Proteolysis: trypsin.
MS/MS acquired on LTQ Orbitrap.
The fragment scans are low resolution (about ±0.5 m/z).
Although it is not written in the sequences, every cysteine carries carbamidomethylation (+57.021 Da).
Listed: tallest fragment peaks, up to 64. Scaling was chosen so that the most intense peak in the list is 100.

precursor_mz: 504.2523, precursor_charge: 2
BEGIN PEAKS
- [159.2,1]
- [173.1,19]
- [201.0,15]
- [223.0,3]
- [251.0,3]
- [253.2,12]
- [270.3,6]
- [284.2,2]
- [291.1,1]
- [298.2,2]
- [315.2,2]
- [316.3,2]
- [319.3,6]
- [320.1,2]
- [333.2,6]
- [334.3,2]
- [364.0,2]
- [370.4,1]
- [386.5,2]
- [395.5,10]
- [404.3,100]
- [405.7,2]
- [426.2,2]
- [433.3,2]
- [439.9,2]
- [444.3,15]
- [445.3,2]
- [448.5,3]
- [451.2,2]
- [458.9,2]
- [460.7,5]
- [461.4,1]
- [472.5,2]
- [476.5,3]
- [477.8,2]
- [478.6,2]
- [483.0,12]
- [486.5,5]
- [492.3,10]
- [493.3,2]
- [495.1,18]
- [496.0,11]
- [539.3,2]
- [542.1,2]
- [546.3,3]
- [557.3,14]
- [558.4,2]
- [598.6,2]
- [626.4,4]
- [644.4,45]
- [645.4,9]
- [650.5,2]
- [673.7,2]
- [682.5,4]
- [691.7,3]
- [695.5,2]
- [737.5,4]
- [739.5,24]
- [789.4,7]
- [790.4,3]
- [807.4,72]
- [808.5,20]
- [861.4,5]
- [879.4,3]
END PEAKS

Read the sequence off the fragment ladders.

Given a precursor m/z of 504.2523 and a charge of 2+, the neutral mass equals 1006.490 Da.

y ladder (C-terminus first), start = water + proton (19.018):
y2 284.2: +265.2 = tentatively H + K/Q, order unknown
y3 444.3: +160.1 = C(+57.02)
y4 557.3: +113.0 = L/I
y5 644.4: +87.1 = S
y6 807.4: +163.0 = Y
The whole peptide (MH+) lies 200.1 above the last y ion, matching tentatively A + E, or L/I + S, or T + V, order unknown

b ions in order from the N-terminus, measured from a proton (1.007):
b2 201.0: +200.0 = tentatively A + E, or L/I + S, or T + V, order unknown
b4 451.2: +250.2 = tentatively H + L/I, or S + Y, order unknown
b 861.4: +410.2 = residues not identified by this step
Subtract the last b ion from the whole peptide (MH+, less water): 128.1 = K/Q

The complement of y 284.2 lies 137.1 from b 861.4: H

Partial sequence: [gap 200.0]YSLCH(K/Q). L = Leu or Ile.

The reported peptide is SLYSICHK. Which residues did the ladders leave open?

SL weighs 200.116, for the gap of 200.0.
Whole peptide: calculated 1006.491 Da, measured 1006.490.

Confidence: high, 99%
Peak identities: y6^2 (404.3) | y6 (807.4) | y5 (644.4) | y6+i (808.5) | a2 (173.1) | parent-H2O^2 (495.1) | y3 (444.3) | b2 (201.0) | y4 (557.3) | y5+i (645.4) | y6-H2O (789.4) | b7 (861.4) | y7^2 (460.7) | y5-H2O (626.4) | b5-H2O (546.3) | b4 (451.2) | y2 (284.2) | y4+i (558.4) | y3+i (445.3)